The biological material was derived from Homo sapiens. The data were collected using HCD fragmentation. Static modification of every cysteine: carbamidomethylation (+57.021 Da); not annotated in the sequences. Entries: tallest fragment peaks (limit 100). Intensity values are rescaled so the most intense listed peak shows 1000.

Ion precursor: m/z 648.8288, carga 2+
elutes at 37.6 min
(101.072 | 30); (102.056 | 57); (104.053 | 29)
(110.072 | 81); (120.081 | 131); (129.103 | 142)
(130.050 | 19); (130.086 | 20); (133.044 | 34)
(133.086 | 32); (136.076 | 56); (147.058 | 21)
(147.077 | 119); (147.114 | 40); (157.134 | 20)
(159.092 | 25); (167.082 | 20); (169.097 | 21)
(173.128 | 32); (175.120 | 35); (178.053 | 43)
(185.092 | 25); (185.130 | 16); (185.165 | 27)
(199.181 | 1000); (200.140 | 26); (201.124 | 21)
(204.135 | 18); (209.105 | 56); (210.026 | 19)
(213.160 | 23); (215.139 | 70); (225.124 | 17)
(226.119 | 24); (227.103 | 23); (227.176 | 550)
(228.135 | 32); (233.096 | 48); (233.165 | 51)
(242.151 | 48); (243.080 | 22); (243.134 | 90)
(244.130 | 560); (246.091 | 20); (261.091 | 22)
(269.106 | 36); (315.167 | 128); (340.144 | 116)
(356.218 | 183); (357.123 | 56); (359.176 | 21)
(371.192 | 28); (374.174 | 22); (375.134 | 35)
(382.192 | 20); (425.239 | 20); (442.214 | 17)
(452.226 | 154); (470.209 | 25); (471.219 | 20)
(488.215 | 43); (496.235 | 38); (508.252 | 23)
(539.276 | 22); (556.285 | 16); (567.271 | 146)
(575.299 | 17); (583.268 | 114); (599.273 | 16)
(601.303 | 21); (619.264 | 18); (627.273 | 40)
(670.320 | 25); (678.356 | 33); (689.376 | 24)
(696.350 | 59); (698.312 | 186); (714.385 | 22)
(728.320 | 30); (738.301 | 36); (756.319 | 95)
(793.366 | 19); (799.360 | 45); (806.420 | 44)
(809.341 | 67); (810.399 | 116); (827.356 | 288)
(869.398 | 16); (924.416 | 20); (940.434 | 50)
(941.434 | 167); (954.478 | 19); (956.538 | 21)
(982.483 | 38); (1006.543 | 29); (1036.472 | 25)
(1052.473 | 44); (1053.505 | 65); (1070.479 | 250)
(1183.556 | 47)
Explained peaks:
* 147.077 = y1 +Q
* 244.130 = y2 +P
* 315.167 = y3 +A
* 452.226 = y4 +H
* 583.268 = y5 +M
* 696.350 = y6 +L
* 810.399 = y7 +N
* 941.434 = y8 +M
* 471.219 = y8²⁺
* 1070.479 = y9 +E
* 1183.556 = y10 +L
* 227.176 = b2 +LL
* 356.218 = b3 +E
* 601.303 = b5 +MN
* 714.385 = b6 +L
* 982.483 = b8 +MH
* 130.050 = y1-NH3
* 226.119 = y2-H2O
* 227.103 = y2-NH3
* 793.366 = y7-NH3
* 924.416 = y8-NH3
* 1052.473 = y9-H2O
* 199.181 = a2
* 169.097 = AP internal
* 200.140 = NL-CO internal
* 209.105 = HA internal
* 215.139 = LE-CO internal
* 225.124 = LE-H2O internal
* 228.135 = NL internal
* 233.096 = EM-CO internal
* 243.080 = EM-H2O internal
* 243.134 = LE internal
* 246.091 = MN internal
* 261.091 = EM internal
* 269.106 = MH internal
* 340.144 = MHA internal
* 357.123 = EMN-H2O internal
* 359.176 = MNL internal
* 374.174 = LEM internal
* 375.134 = EMN internal
* 382.192 = LMH internal
* 488.215 = LEMN internal
* 496.235 = NLMH internal
* 101.072 = imm Q
* 102.056 = imm E
* 104.053 = imm M
* 110.072 = imm H
Peptide: LLEMNLMHAPQ
Estimated confidence: 99%
Competing matches: none
Chemical formula: C56H93N15O16S2 | Theoretical neutral mass: 1295.6366 Da | Precursor mass error: +5.0 ppm | From protein: Clathrin heavy chain 1 (CLTC, Q00610) | Protein positions: 584-594 | Organism: Homo sapiens | Measured neutral mass: 1295.643 Da | Residues the ladder does not order: none